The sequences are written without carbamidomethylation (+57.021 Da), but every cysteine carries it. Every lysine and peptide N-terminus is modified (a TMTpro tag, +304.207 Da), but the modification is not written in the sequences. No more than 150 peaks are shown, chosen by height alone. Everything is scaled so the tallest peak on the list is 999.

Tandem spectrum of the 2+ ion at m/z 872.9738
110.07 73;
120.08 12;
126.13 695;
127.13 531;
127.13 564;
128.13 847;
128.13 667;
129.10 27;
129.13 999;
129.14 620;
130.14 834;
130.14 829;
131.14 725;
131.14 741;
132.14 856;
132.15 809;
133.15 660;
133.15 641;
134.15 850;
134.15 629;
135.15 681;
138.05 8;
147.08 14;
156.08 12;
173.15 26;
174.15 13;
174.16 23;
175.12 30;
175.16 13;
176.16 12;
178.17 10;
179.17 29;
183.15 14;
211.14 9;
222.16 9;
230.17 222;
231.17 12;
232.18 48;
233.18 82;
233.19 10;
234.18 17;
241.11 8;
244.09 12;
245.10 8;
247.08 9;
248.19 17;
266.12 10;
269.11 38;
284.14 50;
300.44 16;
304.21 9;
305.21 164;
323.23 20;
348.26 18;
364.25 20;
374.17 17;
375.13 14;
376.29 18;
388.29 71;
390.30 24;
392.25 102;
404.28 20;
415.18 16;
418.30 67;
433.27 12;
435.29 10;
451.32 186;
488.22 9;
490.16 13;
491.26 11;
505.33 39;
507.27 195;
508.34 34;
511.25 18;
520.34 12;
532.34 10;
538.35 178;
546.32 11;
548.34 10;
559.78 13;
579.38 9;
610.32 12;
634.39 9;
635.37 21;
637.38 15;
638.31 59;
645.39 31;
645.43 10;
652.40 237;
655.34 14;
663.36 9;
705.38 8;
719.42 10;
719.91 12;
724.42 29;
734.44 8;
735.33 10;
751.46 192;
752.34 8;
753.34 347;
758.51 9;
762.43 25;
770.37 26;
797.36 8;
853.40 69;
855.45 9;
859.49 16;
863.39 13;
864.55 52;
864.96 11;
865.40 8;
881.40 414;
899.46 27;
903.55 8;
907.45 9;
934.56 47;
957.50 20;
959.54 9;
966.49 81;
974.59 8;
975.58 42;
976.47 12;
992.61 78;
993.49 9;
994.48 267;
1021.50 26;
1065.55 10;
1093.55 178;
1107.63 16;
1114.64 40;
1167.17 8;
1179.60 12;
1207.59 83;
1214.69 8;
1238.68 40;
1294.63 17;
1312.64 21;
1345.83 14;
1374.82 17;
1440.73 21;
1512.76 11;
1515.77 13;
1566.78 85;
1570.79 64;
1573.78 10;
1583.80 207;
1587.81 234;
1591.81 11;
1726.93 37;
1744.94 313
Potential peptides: {"SDMDQIVNSK": "confident, 99%"}
Mods: only the fixed ones | Molecular formula: C61[13C]14H127N15[15N]4O25S | Calculated monoisotopic mass: 1743.9322 Da | Matched intensity: 87% | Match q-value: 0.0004 | Species: Homo sapiens | Observed mass: 1743.933 Da
Ions assigned:
y1	451.32
y2	538.35
y3	652.40
y4	751.46
y5	864.55
y6	992.61
y7	1107.63
y8	1238.68
b1	392.25
b2	507.27
b3	638.31
b4	753.34
b5	881.40
b6	994.48
b7	1093.55
b8	1207.59
b9	1294.63
y2-H2O	520.34
y3-H2O	634.39
y3-NH3	635.37
y4-NH3	734.44
y6-H2O	974.59
y6-NH3	975.58
b4-H2O	735.33
b5-H2O	863.39
b6-H2O	976.47
a1	364.25
a3	610.32
a5	853.40
a6	966.49
a7	1065.55
a8	1179.60
precursor	1744.94
DQ internal	244.09
DM internal	247.08
MDQ internal	375.13
MDQI internal	488.22
DMDQ internal	490.16
whole tag	305.21
tag reporter	126.13
tag reporter	127.13
tag reporter	127.13
tag reporter	128.13
tag reporter	128.13
tag reporter	129.13
tag reporter	129.14
tag reporter	130.14
tag reporter	130.14
tag reporter	131.14
tag reporter	131.14
tag reporter	132.14
tag reporter	132.15
tag reporter	133.15
tag reporter	133.15
tag reporter	134.15
tag reporter	134.15
tag reporter	135.15

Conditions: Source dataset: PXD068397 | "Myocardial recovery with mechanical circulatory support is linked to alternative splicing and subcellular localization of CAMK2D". The origin of the sample is Homo sapiens. The peptides come from proteins digested with trypsin. Spectrometer: Q Exactive HF-X. Fragment peaks have been charge-reduced to 1+ wherever their charge could be determined.